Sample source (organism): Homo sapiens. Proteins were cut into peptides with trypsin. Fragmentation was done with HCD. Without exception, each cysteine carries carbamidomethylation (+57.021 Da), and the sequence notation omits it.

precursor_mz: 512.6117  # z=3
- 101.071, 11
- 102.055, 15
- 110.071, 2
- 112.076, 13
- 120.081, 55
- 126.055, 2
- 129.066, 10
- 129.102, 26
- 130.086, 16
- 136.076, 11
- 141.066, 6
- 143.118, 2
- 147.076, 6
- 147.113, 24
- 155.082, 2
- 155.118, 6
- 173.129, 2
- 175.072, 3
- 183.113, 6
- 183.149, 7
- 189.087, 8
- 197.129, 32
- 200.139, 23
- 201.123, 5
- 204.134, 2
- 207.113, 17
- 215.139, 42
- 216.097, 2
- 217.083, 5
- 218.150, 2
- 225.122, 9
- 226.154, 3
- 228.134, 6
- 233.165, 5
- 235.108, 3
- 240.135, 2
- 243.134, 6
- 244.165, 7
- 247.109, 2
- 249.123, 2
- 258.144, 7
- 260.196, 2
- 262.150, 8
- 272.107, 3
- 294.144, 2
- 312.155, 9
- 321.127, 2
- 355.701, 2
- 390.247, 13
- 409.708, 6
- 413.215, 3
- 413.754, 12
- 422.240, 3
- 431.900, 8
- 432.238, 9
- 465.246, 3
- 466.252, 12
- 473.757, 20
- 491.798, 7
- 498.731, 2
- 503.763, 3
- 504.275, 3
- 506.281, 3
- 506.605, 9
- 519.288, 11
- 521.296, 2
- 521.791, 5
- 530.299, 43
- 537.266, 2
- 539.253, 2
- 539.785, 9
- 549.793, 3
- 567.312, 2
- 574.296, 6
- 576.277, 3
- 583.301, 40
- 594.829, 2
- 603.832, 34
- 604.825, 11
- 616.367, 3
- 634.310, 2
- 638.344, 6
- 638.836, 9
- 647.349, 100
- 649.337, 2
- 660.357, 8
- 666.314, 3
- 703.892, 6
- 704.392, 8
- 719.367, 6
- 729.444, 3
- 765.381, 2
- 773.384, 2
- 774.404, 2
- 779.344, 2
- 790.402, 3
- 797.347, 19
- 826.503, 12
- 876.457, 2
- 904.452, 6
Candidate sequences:
1) ELSFIRAAEESRK (almost certain)
PTMs: none; Calculated monoisotopic mass: 1534.8104 Da; Precursor mass error: +1.9 ppm; Explained intensity: 57%; Bonds covered: 10 of 12; Precursor neutral mass: 1534.813 Da; Order taken from the database: A8-E9, S11-R12
Peak assignments:
mz,ion
147.113,y1
390.247,y3
519.288,y4
719.367,y6
790.402,y7
473.757,y8²⁺
530.299,y9²⁺
603.832,y10²⁺
647.349,y11²⁺
431.900,y11³⁺
703.892,y12²⁺
243.134,b2
129.102,y1-H2O
130.086,y1-NH3
773.384,y7-NH3
465.246,y8-NH3²⁺
521.296,y9-H2O²⁺
594.829,y10-H2O²⁺
638.344,y11-H2O²⁺
638.836,y11-NH3²⁺
225.122,b2-H2O
312.155,b3-H2O
102.055,a1
215.139,a2
506.605,parent-H2O³⁺
173.129,int. LS-CO
183.113,int. LS-H2O
189.087,int. ES-CO
201.123,int. LS
207.113,int. SF-CO
217.083,int. ES
235.108,int. SF
120.081,imm. F
432.238,y11³⁺ M+1
704.392,y12²⁺ M+1